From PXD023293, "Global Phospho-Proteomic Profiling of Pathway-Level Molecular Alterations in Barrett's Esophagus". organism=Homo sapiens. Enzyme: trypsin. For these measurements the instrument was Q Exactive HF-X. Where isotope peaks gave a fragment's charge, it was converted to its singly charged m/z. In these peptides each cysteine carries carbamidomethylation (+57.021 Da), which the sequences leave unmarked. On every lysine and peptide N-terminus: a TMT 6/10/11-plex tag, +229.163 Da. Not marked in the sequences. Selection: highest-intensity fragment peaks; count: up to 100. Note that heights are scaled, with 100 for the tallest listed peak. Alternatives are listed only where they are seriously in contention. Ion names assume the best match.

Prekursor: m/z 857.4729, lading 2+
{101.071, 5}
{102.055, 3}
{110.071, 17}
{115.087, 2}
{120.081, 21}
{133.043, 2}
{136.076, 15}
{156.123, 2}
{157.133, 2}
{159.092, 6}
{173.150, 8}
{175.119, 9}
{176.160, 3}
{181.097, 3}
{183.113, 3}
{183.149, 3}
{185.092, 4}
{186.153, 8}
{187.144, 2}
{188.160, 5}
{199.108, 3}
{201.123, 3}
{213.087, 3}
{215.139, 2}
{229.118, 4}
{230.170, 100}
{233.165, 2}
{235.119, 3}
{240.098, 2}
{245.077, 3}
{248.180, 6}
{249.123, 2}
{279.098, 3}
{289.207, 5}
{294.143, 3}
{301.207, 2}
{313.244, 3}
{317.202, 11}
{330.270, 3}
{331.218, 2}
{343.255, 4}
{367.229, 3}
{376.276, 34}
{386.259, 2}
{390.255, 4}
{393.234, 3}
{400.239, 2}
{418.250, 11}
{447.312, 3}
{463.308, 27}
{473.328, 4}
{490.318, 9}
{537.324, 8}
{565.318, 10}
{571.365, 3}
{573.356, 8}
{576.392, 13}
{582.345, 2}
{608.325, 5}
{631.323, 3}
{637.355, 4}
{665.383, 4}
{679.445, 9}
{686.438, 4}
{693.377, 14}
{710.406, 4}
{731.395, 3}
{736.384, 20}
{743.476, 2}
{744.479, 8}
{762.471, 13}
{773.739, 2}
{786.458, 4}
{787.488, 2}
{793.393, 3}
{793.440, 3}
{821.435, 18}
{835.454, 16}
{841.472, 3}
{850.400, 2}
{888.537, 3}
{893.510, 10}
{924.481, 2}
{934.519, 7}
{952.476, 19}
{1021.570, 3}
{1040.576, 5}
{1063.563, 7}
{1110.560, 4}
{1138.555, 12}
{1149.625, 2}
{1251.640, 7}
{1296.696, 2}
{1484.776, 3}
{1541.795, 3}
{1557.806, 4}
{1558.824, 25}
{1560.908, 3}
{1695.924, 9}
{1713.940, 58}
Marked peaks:
- 230.17: cleaved tag
- 1713.94: precursor+
- 376.28: y1+
- 463.31: y2+
- 120.08: imm F
- 952.48: b6+
- 821.44: b5+
- 693.38: b4+
- 576.39: y3+
- 762.47: y4+
- 1138.56: b7+
- 317.20: b1+
- 418.25: b2+
- 893.51: y5+
- 565.32: b3+
- 537.32: a3+
- 1251.64: b8+
- 159.09: imm W
- 101.07: imm Q
- 289.21: a1+
- 1110.56: a7+
- 665.38: a4+
- 390.26: a2+
- 1021.57: y6+
- 793.44: a5+
- 924.48: a6+
- 1149.63: y7+
- 1296.70: y8+
- 400.24: b2-H2O+
Proposed peptide: STFQQMWISK
Confidence: 99%
Also possible: none
Elemental formula: C73[13C]8H126N16[15N]2O20S; Precursor error: -0.8 ppm; Explained intensity: 55%; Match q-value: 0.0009; Measured neutral mass: 1712.931 Da